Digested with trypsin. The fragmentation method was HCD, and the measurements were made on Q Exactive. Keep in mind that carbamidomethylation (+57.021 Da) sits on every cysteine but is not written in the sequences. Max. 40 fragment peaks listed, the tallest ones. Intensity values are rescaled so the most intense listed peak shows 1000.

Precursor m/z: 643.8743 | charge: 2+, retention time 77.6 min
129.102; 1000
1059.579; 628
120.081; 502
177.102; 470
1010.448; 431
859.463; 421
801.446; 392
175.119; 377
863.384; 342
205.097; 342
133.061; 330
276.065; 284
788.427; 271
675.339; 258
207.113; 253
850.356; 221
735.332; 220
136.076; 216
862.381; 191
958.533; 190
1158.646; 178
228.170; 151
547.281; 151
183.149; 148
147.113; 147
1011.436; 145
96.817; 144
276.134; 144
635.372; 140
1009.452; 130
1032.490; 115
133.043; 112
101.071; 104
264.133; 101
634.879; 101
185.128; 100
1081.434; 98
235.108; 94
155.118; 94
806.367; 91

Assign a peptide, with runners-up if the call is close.
KVTVAIQGESVR, probability 99%

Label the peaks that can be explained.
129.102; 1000 [?]
1059.579; 628 [y10]
120.081; 502 [?]
177.102; 470 [?]
1010.448; 431 [?]
859.463; 421 [y8]
801.446; 392 [?]
175.119; 377 [y1]
863.384; 342 [?]
205.097; 342 [?]
133.061; 330 [?]
276.065; 284 [?]
788.427; 271 [y7]
675.339; 258 [y6]
207.113; 253 [?]
850.356; 221 [?]
735.332; 220 [?]
136.076; 216 [?]
862.381; 191 [?]
958.533; 190 [y9]
1158.646; 178 [y11]
228.170; 151 [b2]
547.281; 151 [y5]
183.149; 148 [?]
147.113; 147 [?]
1011.436; 145 [?]
96.817; 144 [?]
276.134; 144 [?]
635.372; 140 [?]
1009.452; 130 [?]
1032.490; 115 [?]
133.043; 112 [?]
101.071; 104 [Imm-Q]
264.133; 101 [?]
634.879; 101 [?]
185.128; 100 [?]
1081.434; 98 [?]
235.108; 94 [?]
155.118; 94 [?]
806.367; 91 [?]